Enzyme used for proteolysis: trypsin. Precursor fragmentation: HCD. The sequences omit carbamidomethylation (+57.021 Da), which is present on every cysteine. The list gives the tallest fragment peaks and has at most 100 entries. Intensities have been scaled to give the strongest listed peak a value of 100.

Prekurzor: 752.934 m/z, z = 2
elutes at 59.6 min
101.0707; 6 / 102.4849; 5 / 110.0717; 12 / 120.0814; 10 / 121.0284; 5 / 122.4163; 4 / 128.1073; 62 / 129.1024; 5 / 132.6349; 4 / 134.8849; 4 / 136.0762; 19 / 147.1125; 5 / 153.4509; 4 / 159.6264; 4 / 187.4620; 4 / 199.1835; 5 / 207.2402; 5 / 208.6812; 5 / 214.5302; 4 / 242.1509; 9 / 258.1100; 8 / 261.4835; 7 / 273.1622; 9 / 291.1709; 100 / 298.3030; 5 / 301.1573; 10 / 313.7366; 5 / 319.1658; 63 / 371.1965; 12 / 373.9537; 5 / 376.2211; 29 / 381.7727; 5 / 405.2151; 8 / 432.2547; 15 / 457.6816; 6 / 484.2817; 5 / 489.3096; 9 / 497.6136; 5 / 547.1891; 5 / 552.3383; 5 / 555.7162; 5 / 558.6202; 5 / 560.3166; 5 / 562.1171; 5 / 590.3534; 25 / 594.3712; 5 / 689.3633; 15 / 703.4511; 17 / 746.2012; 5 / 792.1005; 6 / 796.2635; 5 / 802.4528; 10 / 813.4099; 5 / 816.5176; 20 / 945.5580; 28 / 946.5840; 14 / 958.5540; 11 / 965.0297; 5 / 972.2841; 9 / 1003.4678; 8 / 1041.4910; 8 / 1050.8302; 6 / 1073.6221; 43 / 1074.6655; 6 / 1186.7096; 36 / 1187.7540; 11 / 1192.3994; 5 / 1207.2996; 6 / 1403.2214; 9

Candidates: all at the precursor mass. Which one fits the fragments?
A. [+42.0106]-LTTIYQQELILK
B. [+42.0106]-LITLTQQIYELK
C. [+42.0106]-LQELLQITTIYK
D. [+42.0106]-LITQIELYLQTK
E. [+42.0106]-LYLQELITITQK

E - [+42.0106]-LYLQELITITQK. b and y ions that find a matching peak: 1 for A, 1 for B, 1 for C, 3 for D and 12 for E.

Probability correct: 0.99
Peak labels: 147.1125 (y1), 376.2211 (y3), 489.3096 (y4), 590.3534 (y5), 816.5176 (y7), 945.5580 (y8), 1073.6221 (y9), 1186.7096 (y10), 319.1658 (b2), 432.2547 (b3), 560.3166 (b4), 689.3633 (b5), 129.1024 (y1-H2O), 301.1573 (b2-H2O), 128.1073 (a1), 291.1709 (a2), 242.1509 (LQ internal), 258.1100 (QE internal), 371.1965 (LQE internal), 405.2151 (YLQ internal), 484.2817 (LQEL internal), 101.0707 (Q immonium), 136.0762 (Y immonium)